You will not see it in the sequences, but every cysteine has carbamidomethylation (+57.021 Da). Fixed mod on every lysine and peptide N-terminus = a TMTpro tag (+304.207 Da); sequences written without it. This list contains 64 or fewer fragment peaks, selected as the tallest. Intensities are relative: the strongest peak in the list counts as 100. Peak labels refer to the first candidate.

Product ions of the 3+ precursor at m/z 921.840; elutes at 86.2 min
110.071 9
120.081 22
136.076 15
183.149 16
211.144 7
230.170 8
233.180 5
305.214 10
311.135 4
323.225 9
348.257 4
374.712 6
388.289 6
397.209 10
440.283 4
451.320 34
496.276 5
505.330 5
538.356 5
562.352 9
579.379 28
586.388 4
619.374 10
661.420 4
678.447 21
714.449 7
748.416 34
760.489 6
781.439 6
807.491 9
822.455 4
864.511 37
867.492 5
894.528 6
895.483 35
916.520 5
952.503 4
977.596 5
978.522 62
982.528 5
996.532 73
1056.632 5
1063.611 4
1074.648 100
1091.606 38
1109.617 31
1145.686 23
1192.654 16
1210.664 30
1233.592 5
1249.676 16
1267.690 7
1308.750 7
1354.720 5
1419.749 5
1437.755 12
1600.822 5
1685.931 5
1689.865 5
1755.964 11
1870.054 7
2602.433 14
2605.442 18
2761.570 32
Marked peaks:
m/z 120.08: immonium F
m/z 136.08: immonium Y
m/z 183.15: int. PI-CO
m/z 211.14: int. PI
m/z 305.21: intact tag
m/z 397.21: int. PIGE
m/z 451.32: y1
m/z 496.28: int. PIGEV
m/z 505.33: b2
m/z 562.35: y2-NH3
m/z 579.38: y2
m/z 619.37: b3
m/z 661.42: y3-NH3
m/z 678.45: y3
m/z 748.42: b4
m/z 807.49: y4
m/z 864.51: y5
m/z 867.49: a5
m/z 895.48: b5
m/z 977.60: y6
m/z 978.52: b6-H2O
m/z 996.53: b6
m/z 1056.63: y7-H2O
m/z 1074.65: y7
m/z 1091.61: b7-H2O
m/z 1109.62: b7
m/z 1145.69: y8
m/z 1192.65: b8-H2O
m/z 1210.66: b8
m/z 1249.68: b9-H2O
m/z 1267.69: b9
m/z 1308.75: y9
m/z 1354.72: b10
m/z 1437.76: b11-H2O
m/z 1600.82: b12-H2O
m/z 1689.87: b13
Top candidate: SLNEFTITGSTYAPIGEVQK
Match confidence: confident, 99%
Also possible: none
PTMs: only the fixed ones
Elemental formula: C112[13C]14H201N25[15N]4O39
Calculated mass: 2762.4988 Da
Matched intensity: 79%
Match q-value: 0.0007
Measured neutral mass: 2762.498 Da
Peptide ends: one end was not made by the enzyme

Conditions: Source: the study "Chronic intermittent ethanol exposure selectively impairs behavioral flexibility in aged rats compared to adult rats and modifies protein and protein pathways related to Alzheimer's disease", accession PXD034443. The sample originates from Rattus norvegicus. Conditions of this sample: material: hippocampus; time: aged (70 weeks old at start); tmt mix: ethanol gavage and water gavage rats; fraction: 6. The enzyme used for digestion was trypsin. Instrument | Q Exactive HF.